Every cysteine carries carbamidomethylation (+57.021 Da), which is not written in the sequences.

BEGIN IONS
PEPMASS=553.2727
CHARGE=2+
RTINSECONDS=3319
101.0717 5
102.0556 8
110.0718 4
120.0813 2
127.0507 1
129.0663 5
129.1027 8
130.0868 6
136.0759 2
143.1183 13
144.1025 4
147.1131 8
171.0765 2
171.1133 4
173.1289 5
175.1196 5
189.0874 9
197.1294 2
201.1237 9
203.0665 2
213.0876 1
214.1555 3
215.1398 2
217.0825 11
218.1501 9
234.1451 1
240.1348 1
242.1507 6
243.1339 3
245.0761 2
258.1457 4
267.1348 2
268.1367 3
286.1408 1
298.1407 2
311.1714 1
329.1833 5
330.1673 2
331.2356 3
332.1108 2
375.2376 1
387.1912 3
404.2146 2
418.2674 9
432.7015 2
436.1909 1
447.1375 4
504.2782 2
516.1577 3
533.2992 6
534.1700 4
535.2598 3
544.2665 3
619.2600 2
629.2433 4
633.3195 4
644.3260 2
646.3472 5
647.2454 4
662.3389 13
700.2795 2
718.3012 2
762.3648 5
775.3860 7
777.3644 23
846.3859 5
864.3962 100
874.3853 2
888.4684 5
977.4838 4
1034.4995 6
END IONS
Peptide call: AGISDEDSLAK
Confidence: secure, 99%
Next best: nothing close
Modifications: none; Molecular formula: C45H76N12O20; Calculated monoisotopic mass: 1104.5299 Da; Explained intensity: 72%; Bond coverage: 10 of 10; Peptide ends: one end was not made by the enzyme; Order not fixed by the main ion series: none
Assignments: 147.1131: y1, 218.1501: y2, 331.2356: y3, 418.2674: y4, 533.2992: y5, 662.3389: y6, 777.3644: y7, 864.3962: y8, 432.7015: y8++, 977.4838: y9, 1034.4995: y10, 129.0663: b2, 242.1507: b3, 329.1833: b4, 129.1027: y1-H2O, 130.0868: y1-NH3, 201.1237: y2-NH3, 258.1457: y5-H2O++, 644.3260: y6-H2O, 846.3859: y8-H2O, 311.1714: b4-H2O, 101.0717: a2, 214.1555: a3, 544.2665: p-H2O++, 143.1183: int. GI-CO, 171.1133: int. GI, 203.0665: int. SD, 217.0825: int. DE-CO, 245.0761: int. DE, 332.1108: int. SDE, 387.1912: int. DSLA, 447.1375: int. SDED, 102.0556: immonium E

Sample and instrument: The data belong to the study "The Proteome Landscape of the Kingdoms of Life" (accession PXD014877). Recorded for this sample: organism: Gallus gallus; fraction: high-pH fraction 7. Digestion enzyme: trypsin. Measured on Q Exactive (HCD).